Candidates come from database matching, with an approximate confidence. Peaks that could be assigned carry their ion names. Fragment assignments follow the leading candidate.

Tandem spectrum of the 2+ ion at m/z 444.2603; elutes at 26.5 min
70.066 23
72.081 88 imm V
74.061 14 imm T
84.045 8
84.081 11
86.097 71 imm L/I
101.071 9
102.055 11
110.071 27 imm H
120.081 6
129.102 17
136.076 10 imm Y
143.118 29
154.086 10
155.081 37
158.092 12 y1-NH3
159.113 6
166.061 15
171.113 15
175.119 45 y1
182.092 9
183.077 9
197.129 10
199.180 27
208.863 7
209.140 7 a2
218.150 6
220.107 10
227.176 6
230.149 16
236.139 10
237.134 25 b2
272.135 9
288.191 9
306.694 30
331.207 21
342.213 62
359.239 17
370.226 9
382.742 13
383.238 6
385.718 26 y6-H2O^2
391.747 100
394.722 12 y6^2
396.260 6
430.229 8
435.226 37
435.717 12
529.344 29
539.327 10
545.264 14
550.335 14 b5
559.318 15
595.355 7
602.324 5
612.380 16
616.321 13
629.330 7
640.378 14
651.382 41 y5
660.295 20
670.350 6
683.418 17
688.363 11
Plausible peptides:
1. VHTVIYR [near certain, 98%]
Modified residues: none | Formula: C41H66N12O10 | Matched intensity: 32% | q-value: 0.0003 | Measured neutral mass: 886.506 Da | Order not shown by the fragments: T3-I5

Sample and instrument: Sample source (organism): Amycolatopsis mediterranei S699. The sample: material: cells. Proteolytic enzyme: trypsin. Measurements were performed with Q Exactive as the instrument.